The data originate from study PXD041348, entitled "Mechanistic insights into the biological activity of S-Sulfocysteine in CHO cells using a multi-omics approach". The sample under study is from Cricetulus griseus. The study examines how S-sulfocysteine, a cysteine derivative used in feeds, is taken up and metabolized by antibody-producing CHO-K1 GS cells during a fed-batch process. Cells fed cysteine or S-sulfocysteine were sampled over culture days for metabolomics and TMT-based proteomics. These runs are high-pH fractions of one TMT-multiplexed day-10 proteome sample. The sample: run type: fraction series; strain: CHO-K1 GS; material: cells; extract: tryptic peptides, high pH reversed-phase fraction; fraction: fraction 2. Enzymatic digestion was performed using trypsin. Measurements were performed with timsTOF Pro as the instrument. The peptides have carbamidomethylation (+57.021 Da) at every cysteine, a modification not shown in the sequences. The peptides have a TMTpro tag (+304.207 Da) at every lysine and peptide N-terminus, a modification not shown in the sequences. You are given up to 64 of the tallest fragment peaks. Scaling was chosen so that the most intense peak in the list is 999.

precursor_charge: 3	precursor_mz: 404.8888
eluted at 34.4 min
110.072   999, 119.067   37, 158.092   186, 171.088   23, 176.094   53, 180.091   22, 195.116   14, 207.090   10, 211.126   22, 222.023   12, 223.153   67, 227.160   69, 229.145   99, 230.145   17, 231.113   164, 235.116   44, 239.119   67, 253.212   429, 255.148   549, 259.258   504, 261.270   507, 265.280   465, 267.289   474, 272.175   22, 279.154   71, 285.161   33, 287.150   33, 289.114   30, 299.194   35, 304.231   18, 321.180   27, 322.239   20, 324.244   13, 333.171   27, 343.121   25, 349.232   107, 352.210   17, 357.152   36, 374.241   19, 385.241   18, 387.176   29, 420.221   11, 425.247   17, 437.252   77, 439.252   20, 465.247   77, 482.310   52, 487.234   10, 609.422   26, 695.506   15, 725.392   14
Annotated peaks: [(272.18, "y2"), (482.31, "y4"), (465.25, "b1"), (158.09, "y1-NH3"), (255.15, "y2-NH3"), (437.25, "a1"), (110.07, "H immonium")]
Suggested sequence: CHEPLPR (prob. 70%)
Precursor neutral mass: 1211.645 Da